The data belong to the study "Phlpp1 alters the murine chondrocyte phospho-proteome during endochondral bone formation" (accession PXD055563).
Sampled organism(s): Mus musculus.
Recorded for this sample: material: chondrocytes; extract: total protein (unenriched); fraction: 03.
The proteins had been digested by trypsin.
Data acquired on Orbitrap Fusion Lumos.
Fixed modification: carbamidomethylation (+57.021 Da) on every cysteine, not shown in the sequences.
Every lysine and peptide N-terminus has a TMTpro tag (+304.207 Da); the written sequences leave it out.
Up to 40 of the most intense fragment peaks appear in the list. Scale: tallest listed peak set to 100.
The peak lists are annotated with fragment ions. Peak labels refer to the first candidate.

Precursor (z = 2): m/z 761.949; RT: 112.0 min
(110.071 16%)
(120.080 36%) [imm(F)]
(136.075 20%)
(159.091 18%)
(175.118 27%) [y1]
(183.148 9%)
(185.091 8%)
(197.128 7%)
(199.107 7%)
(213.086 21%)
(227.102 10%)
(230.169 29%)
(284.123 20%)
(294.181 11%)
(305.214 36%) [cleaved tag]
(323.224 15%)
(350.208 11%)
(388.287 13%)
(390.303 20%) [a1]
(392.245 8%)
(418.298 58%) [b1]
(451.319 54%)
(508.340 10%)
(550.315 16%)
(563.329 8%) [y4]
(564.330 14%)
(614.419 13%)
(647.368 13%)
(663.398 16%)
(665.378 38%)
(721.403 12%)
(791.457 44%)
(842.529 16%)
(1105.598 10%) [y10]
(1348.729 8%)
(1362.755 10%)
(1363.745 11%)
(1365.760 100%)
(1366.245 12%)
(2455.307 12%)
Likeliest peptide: LASIAAELQFR
Probability: 90%
PTMs: only the fixed ones
Chemical formula: C63[13C]7H116N16[15N]2O19
Explained intensity: 24%
Backbone bonds with an ion: 3 of 10
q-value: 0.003
Precursor neutral mass: 1521.883 Da
Residues the ladder does not order: A2-E7, L8-F10